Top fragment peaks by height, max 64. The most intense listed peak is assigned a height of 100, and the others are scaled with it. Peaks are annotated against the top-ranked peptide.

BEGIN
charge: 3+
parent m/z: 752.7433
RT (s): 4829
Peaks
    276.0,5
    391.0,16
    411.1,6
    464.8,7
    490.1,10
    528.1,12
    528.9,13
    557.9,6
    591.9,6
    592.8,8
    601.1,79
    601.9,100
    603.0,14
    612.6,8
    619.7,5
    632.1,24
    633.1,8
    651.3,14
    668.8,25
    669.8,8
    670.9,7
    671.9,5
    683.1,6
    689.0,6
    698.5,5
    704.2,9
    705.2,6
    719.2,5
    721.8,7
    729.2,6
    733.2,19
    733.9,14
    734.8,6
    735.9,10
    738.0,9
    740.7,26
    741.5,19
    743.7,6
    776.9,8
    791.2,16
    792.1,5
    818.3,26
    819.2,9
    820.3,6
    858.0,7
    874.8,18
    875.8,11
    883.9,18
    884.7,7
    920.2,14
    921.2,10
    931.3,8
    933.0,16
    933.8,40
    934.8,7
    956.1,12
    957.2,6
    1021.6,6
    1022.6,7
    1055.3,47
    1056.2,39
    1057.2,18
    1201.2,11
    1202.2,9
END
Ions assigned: nothing assigned
Ranking: unassigned

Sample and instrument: Proteolytic enzyme: trypsin. Spectra were acquired by CID fragmentation. Fragment m/z values are accurate only to about 0.5.